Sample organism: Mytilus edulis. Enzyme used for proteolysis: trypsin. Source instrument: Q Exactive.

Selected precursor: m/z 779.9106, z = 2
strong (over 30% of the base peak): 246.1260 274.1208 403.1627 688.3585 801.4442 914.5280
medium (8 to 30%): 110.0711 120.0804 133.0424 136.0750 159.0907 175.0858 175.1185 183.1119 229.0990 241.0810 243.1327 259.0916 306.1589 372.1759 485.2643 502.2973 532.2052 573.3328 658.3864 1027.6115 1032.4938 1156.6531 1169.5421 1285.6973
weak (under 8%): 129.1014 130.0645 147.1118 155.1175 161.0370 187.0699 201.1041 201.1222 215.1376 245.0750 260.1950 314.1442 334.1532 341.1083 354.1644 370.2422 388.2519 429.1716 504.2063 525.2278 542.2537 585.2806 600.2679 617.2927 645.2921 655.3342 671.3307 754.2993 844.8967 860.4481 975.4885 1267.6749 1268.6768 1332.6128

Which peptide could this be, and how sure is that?
C(cam)LEELLLDANQLK (99%)

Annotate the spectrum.
129.1014 (y1-H2O); 133.0424 (a1); 147.1118 (y1); 187.0699 (internal-DA); 215.1376 (internal-LE-CO); 241.0810 (internal-EE-H2O); 243.1327 (internal-LE); 246.1260 (a2); 259.0916 (internal-EE); 260.1950 (y2); 274.1208 (b2); 314.1442 (internal-ANQ); 354.1644 (internal-LEE-H2O); 370.2422 (y3-H2O); 372.1759 (internal-LEE); 388.2519 (y3); 403.1627 (b3); 429.1716 (internal-DANQ); 502.2973 (y4); 532.2052 (b4); 573.3328 (y5); 617.2927 (a5); 645.2921 (b5); 671.3307 (y6-NH3); 688.3585 (y6); 801.4442 (y7); 914.5280 (y8); 1027.6115 (y9); 1156.6531 (y10); 1267.6749 (y11-H2O); 1268.6768 (y11-NH3); 1285.6973 (y11)

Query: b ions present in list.
b2, b3, b4 and b5.

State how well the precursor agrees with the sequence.
-0.4 ppm, based on a calculated m/z of 779.9109.

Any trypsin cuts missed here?
No.